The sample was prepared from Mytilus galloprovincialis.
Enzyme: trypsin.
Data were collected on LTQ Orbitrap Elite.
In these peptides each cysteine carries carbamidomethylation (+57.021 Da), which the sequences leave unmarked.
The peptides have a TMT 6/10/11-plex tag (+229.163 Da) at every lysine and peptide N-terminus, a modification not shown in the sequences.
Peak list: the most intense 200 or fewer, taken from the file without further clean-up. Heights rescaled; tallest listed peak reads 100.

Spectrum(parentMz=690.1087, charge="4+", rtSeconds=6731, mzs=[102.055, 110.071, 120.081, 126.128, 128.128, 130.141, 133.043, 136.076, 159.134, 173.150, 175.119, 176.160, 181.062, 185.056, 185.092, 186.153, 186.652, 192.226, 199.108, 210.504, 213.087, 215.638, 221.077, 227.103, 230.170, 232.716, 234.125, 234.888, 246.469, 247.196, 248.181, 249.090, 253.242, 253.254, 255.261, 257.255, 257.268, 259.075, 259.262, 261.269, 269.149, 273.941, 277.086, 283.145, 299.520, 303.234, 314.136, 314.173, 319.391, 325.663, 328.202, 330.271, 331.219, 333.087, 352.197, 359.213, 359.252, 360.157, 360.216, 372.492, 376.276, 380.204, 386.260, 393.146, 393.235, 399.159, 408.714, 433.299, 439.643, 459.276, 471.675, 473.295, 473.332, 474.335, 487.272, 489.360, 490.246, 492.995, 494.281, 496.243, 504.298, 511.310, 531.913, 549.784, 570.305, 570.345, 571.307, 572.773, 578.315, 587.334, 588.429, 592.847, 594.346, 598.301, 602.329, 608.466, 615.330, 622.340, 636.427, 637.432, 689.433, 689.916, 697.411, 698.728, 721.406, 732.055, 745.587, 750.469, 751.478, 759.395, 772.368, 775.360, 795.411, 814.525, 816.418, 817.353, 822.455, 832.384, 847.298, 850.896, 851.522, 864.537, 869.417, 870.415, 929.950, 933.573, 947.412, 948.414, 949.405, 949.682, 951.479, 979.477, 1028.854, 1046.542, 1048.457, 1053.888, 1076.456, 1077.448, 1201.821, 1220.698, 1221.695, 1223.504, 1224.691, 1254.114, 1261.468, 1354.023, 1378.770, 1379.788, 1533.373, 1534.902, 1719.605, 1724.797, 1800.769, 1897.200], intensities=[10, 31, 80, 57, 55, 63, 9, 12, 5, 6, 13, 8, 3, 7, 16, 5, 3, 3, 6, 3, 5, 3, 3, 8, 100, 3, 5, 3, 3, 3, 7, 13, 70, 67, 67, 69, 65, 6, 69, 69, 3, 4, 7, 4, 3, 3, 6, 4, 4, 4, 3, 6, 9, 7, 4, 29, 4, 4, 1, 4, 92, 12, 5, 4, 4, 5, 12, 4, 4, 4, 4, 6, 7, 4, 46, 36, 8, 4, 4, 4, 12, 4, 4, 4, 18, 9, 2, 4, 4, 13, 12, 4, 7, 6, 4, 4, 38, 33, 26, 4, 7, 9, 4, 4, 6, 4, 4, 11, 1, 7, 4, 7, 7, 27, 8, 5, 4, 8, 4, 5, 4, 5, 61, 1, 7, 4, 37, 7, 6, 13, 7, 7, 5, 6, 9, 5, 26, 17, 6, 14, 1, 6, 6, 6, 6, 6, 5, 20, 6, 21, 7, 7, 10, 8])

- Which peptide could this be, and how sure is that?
  EQQCGDEFPKDNTNFLK (high)

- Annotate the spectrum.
  102.055 = imm. E | 120.081 = imm. F | 126.128 = reporter | 128.128 = reporter | 130.141 = reporter | 133.043 = imm. C(cam) | 230.170 = intact tag | 331.219 = a1+ | 333.087 = int CGD | 359.213 = b1+ | 359.252 = y1-NH3+ | 360.216 = b1+ isotope | 376.276 = y1+ | 459.276 = a2+ | 487.272 = b2+ | 489.360 = y2+ | 570.345 = int PKD | 587.334 = a3+ | 598.301 = b3-NH3+ | 615.330 = b3+ | 636.427 = y3+ | 637.432 = y3+ isotope | 750.469 = y4+ | 751.478 = y4+ isotope | 775.360 = b4+ | 832.384 = b5+ | 851.522 = y5+ | 947.412 = b6+ | 948.414 = b6+ isotope | 1048.457 = a7+ | 1076.456 = b7+ | 1534.902 = y9+
Likely interfering peptide: YTQHGYFEPELVK [z=3] - 494.281 = b2+ | 588.429 = y3+ | 622.340 = b3+ | 759.395 = b4+ | 814.525 = y5+ | 816.418 = b5+ | 979.477 = b6+